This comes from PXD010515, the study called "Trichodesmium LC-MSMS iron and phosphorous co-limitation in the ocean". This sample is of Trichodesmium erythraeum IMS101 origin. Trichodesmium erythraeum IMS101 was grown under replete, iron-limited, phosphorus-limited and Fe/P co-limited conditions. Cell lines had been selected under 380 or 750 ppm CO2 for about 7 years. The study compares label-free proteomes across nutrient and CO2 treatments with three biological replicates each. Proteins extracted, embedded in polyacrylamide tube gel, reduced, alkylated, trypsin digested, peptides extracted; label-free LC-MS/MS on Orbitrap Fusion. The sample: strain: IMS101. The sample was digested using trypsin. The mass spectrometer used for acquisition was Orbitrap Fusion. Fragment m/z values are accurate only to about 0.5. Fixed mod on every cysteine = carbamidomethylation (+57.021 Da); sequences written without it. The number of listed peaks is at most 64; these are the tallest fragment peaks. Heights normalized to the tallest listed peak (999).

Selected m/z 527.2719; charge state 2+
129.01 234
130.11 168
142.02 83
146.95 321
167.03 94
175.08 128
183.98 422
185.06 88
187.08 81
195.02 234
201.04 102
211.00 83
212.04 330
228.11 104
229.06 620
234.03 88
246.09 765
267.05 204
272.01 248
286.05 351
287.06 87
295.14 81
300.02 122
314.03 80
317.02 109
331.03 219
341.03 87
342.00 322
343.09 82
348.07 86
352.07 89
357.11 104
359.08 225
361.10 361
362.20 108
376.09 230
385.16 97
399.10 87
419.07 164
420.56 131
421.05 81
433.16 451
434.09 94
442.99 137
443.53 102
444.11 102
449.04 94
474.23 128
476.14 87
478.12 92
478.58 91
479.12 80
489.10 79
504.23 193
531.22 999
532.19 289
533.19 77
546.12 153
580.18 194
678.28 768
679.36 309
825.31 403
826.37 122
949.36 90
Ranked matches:
1) NNFFGLDVK [99%]
Modified residues: none; Monoisotopic mass: 1052.5291 Da; Precursor error: +0.1 ppm; Share of listed intensity explained: 53%; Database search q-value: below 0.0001; Protein match: Vesicle-fusing ATPase (Tery_2337, Q112L7); Position in protein: 2-10; Measured neutral mass: 1052.529 Da; Order taken from the database: none
Ions assigned:
mz,ion
129.01,y1-H2O
146.95,y1
201.04,a2
211.00,b2-H2O
212.04,b2-NH3
228.11,y2-H2O
229.06,b2
246.09,y2
348.07,a3
359.08,b3-NH3
361.10,y3
362.20,y3 isotope
376.09,b3
474.23,y4
531.22,y5
532.19,y5 isotope
580.18,b5
678.28,y6
679.36,y6 isotope
825.31,y7
826.37,y7 isotope